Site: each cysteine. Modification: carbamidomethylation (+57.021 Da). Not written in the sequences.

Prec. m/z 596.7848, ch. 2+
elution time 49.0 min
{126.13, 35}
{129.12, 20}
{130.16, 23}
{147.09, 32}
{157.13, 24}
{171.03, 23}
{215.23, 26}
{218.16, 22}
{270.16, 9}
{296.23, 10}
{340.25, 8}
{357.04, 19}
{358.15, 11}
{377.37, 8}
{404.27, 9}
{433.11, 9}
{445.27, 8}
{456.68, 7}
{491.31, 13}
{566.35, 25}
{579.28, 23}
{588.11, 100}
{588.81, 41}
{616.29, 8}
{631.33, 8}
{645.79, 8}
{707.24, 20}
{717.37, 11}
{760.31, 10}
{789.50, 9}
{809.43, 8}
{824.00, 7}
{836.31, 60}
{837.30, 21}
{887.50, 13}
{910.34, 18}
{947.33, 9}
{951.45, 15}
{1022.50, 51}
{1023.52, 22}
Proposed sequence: (+42.01)-KWEESSWAK
Match probability: 85%
Next best: K(+42.01)WEESSWAK 5%
The doubt is over which residue is modified.
Modified residues: acetylation on the N-terminus; Chemical formula: C55H77N13O17; Precursor error: -0.8 ppm; Intensity explained: 57%; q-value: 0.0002; Source protein: Large ribosomal subunit protein eL14 (rpl14, Q6DRN7); Position in protein: 85-93; Protein's organism: Danio rerio; Order taken from the database: E4-S5
Peak labels for the first candidate:
{126.13, 35} = unassigned
{129.12, 20} = y1-H2O
{130.16, 23} = y1-NH3
{147.09, 32} = y1
{157.13, 24} = unassigned
{171.03, 23} = b1
{215.23, 26} = unassigned
{218.16, 22} = y2
{270.16, 9} = unassigned
{296.23, 10} = unassigned
{340.25, 8} = b2-NH3
{357.04, 19} = b2
{358.15, 11} = unassigned
{377.37, 8} = unassigned
{404.27, 9} = y3
{433.11, 9} = unassigned
{445.27, 8} = unassigned
{456.68, 7} = unassigned
{491.31, 13} = y4
{566.35, 25} = unassigned
{579.28, 23} = unassigned
{588.11, 100} = precursor-H2O(2+)
{588.81, 41} = unassigned
{616.29, 8} = unassigned
{631.33, 8} = unassigned
{645.79, 8} = unassigned
{707.24, 20} = y6
{717.37, 11} = unassigned
{760.31, 10} = unassigned
{789.50, 9} = b6
{809.43, 8} = unassigned
{824.00, 7} = unassigned
{836.31, 60} = y7
{837.30, 21} = y7 isotope
{887.50, 13} = unassigned
{910.34, 18} = unassigned
{947.33, 9} = unassigned
{951.45, 15} = unassigned
{1022.50, 51} = y8
{1023.52, 22} = y8 isotope

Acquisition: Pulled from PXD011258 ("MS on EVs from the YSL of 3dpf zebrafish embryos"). The sample analysed here came from Danio rerio. Peptides were generated by digestion with trypsin. The instrument in this experiment was LTQ Orbitrap; ions were fragmented by HCD. MS2 resolution: low (0.5 m/z tolerance).